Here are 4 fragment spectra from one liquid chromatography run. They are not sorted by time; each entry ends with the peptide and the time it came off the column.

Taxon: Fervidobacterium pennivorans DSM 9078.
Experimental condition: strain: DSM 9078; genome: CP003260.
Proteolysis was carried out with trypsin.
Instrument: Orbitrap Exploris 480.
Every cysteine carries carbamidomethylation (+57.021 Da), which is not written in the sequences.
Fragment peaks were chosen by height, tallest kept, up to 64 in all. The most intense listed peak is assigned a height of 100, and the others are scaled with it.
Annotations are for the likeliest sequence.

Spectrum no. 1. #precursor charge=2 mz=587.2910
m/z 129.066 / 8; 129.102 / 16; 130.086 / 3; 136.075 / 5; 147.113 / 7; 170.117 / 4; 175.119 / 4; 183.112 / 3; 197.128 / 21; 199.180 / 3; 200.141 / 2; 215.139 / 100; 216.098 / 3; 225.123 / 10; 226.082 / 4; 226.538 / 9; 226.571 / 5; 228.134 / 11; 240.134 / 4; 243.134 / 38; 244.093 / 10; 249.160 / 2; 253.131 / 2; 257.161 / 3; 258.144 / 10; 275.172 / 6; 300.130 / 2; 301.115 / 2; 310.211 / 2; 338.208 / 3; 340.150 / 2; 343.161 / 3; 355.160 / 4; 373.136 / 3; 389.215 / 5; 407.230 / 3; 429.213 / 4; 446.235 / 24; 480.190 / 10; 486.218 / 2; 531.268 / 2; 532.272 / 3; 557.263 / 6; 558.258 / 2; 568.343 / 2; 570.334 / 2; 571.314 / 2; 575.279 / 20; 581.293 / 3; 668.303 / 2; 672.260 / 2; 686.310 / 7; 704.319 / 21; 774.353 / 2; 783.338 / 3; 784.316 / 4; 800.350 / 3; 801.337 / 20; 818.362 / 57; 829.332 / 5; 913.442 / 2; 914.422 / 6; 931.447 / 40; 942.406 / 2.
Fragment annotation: 147.11: y1, 275.17: y2, 389.22: y3, 446.24: y4, 575.28: y5, 704.32: y6, 818.36: y7, 931.45: y8, 243.13: b2, 129.10: y1-H2O, 130.09: y1-NH3, 257.16: y2-H2O, 258.14: y2-NH3, 429.21: y4-NH3, 557.26: y5-H2O, 686.31: y6-H2O, 800.35: y7-H2O, 801.34: y7-NH3, 913.44: y8-H2O, 914.42: y8-NH3, 225.12: b2-H2O, 338.21: b3-H2O, 581.29: b5-H2O, 215.14: a2, 200.14: int(IN-CO), 216.10: int(NE-CO), 226.08: int(NE-H2O), 228.13: int(IN), 244.09: int(NE), 300.13: int(GNQ), 301.12: int(EGN), 373.14: int(NEE), 486.22: int(INEE)
Sequence: EIINEEGNQK, 99%
Retention time: 20.1 min

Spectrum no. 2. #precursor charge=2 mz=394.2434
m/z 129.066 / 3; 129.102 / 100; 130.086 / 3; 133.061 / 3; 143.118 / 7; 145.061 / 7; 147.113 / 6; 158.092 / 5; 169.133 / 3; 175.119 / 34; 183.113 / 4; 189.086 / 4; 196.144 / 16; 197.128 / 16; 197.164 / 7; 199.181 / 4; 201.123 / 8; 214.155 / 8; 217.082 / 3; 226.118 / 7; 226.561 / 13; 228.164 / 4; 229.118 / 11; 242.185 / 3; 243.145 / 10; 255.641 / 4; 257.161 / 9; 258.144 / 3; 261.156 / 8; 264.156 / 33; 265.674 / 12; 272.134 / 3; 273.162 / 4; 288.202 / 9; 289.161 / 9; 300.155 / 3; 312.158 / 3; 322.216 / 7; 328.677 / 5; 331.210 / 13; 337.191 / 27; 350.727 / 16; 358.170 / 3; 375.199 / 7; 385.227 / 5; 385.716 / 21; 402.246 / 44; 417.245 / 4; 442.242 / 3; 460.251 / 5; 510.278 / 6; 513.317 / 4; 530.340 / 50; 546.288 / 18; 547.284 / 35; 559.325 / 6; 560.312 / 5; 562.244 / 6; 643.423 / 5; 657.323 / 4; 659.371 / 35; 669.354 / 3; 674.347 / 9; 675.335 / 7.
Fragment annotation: 175.12: y1, 289.16: y2, 402.25: y3, 530.34: y4, 265.67: y4++, 643.42: y5, 322.22: y5++, 350.73: y6++, 145.06: b2, 258.14: b3, 158.09: y1-NH3, 272.13: y2-NH3, 513.32: y4-NH3, 257.16: y4-NH3++
Sequence: SGLKINR, 99%
Retention time: 16.5 min

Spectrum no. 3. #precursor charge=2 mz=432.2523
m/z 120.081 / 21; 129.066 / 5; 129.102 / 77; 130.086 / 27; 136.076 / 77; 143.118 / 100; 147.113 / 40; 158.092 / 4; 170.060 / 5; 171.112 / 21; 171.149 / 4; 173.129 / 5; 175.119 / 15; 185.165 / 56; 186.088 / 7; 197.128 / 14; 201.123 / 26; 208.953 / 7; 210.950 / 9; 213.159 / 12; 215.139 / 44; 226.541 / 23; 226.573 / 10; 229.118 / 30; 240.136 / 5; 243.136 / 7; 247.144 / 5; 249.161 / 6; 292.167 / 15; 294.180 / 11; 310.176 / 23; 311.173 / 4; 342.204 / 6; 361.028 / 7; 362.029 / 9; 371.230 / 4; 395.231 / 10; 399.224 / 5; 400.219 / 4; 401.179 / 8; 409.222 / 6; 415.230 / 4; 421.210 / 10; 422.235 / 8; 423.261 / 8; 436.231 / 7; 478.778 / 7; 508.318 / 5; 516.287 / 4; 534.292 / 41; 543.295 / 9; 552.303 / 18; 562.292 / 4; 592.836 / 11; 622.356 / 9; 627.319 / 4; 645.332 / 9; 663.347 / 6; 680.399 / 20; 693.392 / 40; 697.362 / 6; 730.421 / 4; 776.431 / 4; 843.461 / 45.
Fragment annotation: 147.11: y1, 294.18: y2, 395.23: y3, 508.32: y4, 622.36: y5, 693.39: y6, 171.11: b2, 129.10: y1-H2O, 130.09: y1-NH3, 143.12: a2, 400.22: int(ANLT), 120.08: F immonium
Sequence: GIANLTFK, 99%
Retention time: 55.5 min

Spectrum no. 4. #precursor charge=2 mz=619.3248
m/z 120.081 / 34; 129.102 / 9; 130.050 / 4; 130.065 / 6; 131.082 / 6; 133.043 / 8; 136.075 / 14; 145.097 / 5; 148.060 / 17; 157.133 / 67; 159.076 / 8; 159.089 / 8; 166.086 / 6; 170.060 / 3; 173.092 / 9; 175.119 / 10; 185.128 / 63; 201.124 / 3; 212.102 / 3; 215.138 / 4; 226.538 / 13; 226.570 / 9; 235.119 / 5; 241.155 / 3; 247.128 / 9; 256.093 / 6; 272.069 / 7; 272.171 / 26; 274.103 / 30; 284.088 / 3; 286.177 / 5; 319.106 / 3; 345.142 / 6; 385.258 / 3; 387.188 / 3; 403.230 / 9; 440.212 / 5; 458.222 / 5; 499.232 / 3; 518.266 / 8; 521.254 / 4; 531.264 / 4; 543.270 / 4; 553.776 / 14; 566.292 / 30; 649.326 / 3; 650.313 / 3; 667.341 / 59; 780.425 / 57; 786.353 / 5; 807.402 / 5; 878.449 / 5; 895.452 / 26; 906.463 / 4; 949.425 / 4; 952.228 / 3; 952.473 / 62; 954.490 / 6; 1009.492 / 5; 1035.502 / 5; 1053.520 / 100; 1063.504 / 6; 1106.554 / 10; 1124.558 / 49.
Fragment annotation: 148.06: y1, 247.13: y2, 403.23: y3, 566.29: y4, 667.34: y5, 780.43: y6, 895.45: y7, 952.47: y8, 1053.52: y9, 1124.56: y10, 185.13: b2, 286.18: b3, 458.22: b5, 130.05: y1-H2O, 649.33: y5-H2O, 650.31: y5-NH3, 1035.50: y9-H2O, 1106.55: y10-H2O, 553.78: y10-H2O++, 440.21: b5-H2O, 157.13: a2, 131.08: int(TG-CO), 145.10: int(AT-CO), 159.08: int(TG), 173.09: int(AT), 215.14: int(LT), 256.09: int(TGD-H2O), 274.10: int(TGD), 345.14: int(ATGD), 387.19: int(TGDL), 136.08: Y immonium
Sequence: IATGDLTYRVE, 99%
Retention time: 52.1 min